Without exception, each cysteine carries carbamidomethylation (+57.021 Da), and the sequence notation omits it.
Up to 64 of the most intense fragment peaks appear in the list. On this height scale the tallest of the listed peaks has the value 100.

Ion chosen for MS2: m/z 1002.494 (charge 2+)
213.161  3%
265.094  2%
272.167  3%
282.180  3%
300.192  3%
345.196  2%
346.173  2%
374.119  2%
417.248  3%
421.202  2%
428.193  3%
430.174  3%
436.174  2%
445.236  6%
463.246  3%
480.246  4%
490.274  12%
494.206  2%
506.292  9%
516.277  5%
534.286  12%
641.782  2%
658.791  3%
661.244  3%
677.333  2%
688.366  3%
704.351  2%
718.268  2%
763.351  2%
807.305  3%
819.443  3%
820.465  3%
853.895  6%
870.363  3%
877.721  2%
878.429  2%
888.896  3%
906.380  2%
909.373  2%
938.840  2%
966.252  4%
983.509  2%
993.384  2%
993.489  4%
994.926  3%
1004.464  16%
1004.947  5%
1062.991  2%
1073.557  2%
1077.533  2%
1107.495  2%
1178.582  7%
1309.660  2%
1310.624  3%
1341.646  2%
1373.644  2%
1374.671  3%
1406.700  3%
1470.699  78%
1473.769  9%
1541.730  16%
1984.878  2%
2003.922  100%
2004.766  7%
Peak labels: y12+ (1373.644), y13+ +P (1470.699), y14+ +A (1541.730), b2+ +VL (213.161), b3+ +S (300.192), b5+ +YA (534.286), b7+ +PG (688.366), y13-CH4SO+ (1406.700), b3-H2O+ (282.180), b5-H2O+ (516.277), prec-H2O++ (993.489), int(PGPLD) (480.246)
Peptide: VLSYAPGPLDNDM(ox)QQLAR (prob. 90%)
Molecular formula: C86H138N24O29S
Calculated mass: 2002.9782 Da
Explained intensity: 33%
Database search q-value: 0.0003
Species: Mus musculus
Observed mass: 2002.973 Da

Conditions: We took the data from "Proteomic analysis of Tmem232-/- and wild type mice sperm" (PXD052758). Species: Mus musculus. Recorded for this sample: material: sperm from caudal epididymis; time: 8 weeks old; multiplexed genotypes: Tmem232 knockout and wild type. Digestion: trypsin. MS used: timsTOF Pro. Peaks come from MaxQuant's processed lists, in which most multiply charged fragments are given as 1+.